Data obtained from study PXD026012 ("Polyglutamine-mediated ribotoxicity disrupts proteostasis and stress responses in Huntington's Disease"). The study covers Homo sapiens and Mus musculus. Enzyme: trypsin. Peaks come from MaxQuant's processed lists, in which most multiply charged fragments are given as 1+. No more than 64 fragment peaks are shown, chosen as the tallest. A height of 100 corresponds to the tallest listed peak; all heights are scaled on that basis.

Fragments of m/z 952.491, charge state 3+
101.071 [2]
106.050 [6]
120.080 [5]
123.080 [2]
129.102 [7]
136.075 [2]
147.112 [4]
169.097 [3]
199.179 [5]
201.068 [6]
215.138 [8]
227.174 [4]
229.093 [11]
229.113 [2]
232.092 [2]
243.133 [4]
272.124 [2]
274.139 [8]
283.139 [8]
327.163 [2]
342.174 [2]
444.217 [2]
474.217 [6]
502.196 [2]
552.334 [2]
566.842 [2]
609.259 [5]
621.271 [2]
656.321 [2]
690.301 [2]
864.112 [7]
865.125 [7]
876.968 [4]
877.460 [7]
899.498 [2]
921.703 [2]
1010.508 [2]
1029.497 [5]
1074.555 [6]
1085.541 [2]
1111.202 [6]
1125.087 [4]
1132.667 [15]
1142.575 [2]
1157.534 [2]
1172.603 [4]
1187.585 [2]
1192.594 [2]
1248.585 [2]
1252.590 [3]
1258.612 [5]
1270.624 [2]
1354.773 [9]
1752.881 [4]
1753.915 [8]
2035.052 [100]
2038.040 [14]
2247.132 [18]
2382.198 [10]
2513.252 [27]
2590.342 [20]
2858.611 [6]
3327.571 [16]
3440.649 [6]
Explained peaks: 2035.052 is y18, 1132.667 is y10, 283.139 is int(PGQ), 129.102 is y1-H2O, 474.217 is b5, 120.080 is imm F, 609.259 is int(PGQPND), 147.112 is y1, 876.968 is y15++, 327.163 is b4-H2O, 232.092 is b3, 101.071 is imm Q, 566.842 is y10++, 690.301 is b7-H2O
Ranking:
1. SGSLEFSIPGQPNDFFPVQVSFISKK (0.60)